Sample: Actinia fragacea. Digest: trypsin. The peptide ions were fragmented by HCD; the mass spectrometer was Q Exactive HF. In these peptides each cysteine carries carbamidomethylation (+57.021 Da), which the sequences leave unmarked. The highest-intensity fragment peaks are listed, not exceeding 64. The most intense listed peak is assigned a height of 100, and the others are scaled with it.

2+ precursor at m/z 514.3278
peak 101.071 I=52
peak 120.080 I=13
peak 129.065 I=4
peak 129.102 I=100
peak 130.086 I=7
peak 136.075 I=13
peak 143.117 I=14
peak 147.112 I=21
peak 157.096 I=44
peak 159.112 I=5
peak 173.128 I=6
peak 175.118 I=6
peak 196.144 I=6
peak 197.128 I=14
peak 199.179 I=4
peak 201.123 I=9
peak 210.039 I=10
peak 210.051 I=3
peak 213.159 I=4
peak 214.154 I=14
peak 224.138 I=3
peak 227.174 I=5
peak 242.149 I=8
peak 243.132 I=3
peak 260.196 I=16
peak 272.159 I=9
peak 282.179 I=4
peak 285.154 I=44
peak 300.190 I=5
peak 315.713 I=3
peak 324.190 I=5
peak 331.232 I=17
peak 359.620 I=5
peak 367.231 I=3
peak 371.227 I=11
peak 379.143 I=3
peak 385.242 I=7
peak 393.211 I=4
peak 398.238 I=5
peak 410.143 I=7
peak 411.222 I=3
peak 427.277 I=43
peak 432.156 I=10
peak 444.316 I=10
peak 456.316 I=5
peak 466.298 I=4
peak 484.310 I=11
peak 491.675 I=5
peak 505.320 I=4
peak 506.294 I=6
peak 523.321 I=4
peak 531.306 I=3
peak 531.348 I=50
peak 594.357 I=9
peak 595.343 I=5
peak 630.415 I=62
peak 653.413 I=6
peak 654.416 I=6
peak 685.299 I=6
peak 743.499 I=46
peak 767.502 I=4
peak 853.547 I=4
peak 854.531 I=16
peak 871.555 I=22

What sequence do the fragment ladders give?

The precursor, m/z 514.3278 with charge state 2+, has neutral mass 1026.641 Da.

From the C-terminus, the y series, with water plus one proton (19.018) as its origin:
y1 147.112: +128.094 = K
y2 260.196: +113.084 = L/I
y3 331.232: +71.036 = A
y4 444.316: +113.084 = L/I
y5 531.348: +87.032 = S
y6 630.415: +99.067 = V
y7 743.499: +113.084 = L/I
y8 871.555: +128.056 = Q
End of the y ladder to MH+: 156.09 = a gap that could be R, or G + V

b ladder, starting at 1.007 for a proton, read from the N-terminus:
b? 157.096: +156.089 = a gap that could be R, or G + V
b? 285.154: +128.058 = Q
b? 398.238: +113.084 = L/I

These singly charged ions give only part of the sequence: [156.089]QLVSLALK. L is written for L/I.

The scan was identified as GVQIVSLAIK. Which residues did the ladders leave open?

GV accounts for the 156.089 gap (calc. 156.090).
Whole peptide: calculated 1026.644 Da, measured 1026.641.

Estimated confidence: very strong, 99%
Annotated peaks:
m/z 101.071: imm Q
m/z 129.102: a2+
m/z 130.086: y1-NH3+
m/z 147.112: y1+
m/z 157.096: b2+
m/z 173.128: int(SL-CO)
m/z 201.123: int(SL)
m/z 213.159: int(IV)
m/z 214.154: int(QI-CO)
m/z 242.149: int(QI)
m/z 260.196: y2+
m/z 272.159: int(SLA)
m/z 282.179: int(IVS-H2O)
m/z 285.154: b3+
m/z 300.190: int(IVS)
m/z 315.713: y6++
m/z 331.232: y3+
m/z 371.227: int(VSLA)
m/z 385.242: int(SLAI)
m/z 398.238: b4+
m/z 427.277: y8-H2O++
m/z 444.316: y4+
m/z 505.320: parent-H2O++
m/z 531.348: y5+
m/z 630.415: y6+
m/z 743.499: y7+
m/z 853.547: y8-H2O+
m/z 854.531: y8-NH3+
m/z 871.555: y8+